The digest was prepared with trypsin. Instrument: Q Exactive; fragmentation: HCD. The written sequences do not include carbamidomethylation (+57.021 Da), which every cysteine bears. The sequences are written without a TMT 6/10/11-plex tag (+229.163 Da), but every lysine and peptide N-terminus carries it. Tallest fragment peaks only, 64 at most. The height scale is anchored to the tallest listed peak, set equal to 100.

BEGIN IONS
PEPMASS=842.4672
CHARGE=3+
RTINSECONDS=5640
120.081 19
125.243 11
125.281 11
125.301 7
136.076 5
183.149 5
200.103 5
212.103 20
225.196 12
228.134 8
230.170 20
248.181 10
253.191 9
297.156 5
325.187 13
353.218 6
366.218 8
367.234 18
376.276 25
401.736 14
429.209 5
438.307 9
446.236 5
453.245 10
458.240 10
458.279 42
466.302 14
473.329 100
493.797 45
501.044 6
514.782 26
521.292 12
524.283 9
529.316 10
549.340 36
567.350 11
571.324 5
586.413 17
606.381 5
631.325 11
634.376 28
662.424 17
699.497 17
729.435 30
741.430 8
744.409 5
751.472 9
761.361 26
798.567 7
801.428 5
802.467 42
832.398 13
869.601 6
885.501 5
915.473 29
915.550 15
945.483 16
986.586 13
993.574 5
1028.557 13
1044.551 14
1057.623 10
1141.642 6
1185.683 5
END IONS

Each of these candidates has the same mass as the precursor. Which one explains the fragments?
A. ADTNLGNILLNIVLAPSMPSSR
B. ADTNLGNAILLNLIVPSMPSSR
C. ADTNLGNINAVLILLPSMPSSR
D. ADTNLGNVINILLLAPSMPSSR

Option: A; peptide: ADTNLGNILLNIVLAPSMPSSR. Matched b and y ions per candidate: 11 for A, 6 for B, 7 for C and 8 for D.

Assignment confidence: 0.99
Peak annotations: 230.170 = whole tag, 429.209 = y4-NH3, 446.236 = y4, 631.325 = b4, 744.409 = b5, 761.361 = y7, 801.428 = b6, 832.398 = y8, 915.473 = b7, 945.483 = y9, 1028.557 = b8, 1044.551 = y10, 1141.642 = b9